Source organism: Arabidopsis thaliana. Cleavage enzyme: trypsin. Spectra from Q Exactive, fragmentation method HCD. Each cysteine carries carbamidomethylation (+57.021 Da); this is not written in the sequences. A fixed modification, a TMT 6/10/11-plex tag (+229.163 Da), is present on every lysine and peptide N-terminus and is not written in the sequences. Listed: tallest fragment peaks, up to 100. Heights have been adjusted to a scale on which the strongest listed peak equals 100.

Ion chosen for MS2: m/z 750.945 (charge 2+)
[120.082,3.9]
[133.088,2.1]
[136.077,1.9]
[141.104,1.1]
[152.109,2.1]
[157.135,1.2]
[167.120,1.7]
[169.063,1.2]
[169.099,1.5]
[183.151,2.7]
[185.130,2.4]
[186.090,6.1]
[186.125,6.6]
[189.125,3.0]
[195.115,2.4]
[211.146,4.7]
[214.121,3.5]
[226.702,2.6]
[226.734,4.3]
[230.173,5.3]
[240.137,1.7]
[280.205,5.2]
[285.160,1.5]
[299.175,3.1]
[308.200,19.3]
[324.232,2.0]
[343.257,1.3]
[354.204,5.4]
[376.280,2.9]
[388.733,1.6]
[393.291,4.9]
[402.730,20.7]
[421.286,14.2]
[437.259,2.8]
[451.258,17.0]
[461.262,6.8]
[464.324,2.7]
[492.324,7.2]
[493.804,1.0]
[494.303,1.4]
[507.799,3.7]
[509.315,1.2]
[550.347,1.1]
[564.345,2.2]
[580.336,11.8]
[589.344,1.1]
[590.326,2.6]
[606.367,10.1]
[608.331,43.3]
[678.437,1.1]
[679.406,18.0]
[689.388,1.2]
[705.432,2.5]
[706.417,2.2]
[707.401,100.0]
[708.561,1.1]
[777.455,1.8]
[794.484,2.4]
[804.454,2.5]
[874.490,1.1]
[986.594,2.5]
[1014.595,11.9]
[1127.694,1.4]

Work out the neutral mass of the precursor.
The expression (m/z − 1.00728) × 2 evaluates to 1499.875 Da.

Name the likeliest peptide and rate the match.
1. GSSFVPPLLANVA (99%)

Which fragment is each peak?
707.40 [b5], 608.33 [b4], 308.20 [int(PPL)], 679.41 [a5], 421.29 [int(PPLL)], 1014.60 [b8], 580.34 [a4], 606.37 [int(PPLLAN)], 492.32 [int(PPLLA)], 461.26 [b3], 186.13 [int(NV-CO)], 186.09 [int(AN)], 230.17 [whole tag], 211.15 [int(PL)], 120.08 [imm. F], 214.12 [int(NV)], 299.18 [int(LAN)], 189.13 [y2], 183.15 [int(PL-CO)], 590.33 [b4-H2O], 804.45 [b6], 986.59 [a8], 794.48 [y8], 195.12 [int(PP)], 185.13 [int(LA)], 324.23 [int(PLL)], 777.46 [y8-NH3], 167.12 [int(PP-CO)], 285.16 [y3-H2O], 509.32 [int(PLLAN)], 689.39 [b5-H2O], 157.14 [int(LA-CO)]

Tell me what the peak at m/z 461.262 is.
That's b3 at m/z 461.262, in other words the first 3 residues (GSS), charge 1+.

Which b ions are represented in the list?
b3, b4, b5, b6 and b8.